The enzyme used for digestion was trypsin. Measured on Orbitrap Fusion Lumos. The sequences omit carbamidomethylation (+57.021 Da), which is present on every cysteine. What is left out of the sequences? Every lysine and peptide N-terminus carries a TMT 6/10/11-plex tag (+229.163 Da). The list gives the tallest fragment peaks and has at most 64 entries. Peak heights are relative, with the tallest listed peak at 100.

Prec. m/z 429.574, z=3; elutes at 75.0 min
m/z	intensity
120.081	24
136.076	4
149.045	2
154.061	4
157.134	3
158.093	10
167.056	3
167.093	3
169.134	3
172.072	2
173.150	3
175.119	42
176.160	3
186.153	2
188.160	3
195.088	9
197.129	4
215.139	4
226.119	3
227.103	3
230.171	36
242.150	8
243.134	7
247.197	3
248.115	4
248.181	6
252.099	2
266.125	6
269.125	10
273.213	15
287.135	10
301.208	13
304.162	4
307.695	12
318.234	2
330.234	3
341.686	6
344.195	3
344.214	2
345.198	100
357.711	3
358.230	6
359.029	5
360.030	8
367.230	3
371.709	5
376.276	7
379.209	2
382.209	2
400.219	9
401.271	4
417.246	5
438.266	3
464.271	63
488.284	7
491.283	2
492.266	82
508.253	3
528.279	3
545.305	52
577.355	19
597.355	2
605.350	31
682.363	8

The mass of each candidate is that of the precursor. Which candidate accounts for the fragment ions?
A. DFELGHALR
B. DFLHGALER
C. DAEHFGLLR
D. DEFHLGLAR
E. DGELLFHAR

Choose B, DFLHGALER. The b and y ions that match come to 3 for A, 12 for B, 2 for C, 2 for D and 2 for E.

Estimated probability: 99%
Fragment ions:
120.08  F immonium
158.09  y1-NH3
167.09  int. HG-CO
175.12  y1
195.09  int. HG
215.14  int. LE-CO
230.17  cleaved tag
242.15  int. GAL
243.13  int. LE
266.13  int. HGA
287.14  y2-NH3
304.16  y2
341.69  y6 2+
345.20  b1
371.71  b4 2+
379.21  int. LHGA
400.22  b5 2+
417.25  y3
464.27  a2
488.28  y4
492.27  b2
528.28  y5-NH3
545.31  y5
577.36  a3
605.35  b3
682.36  y6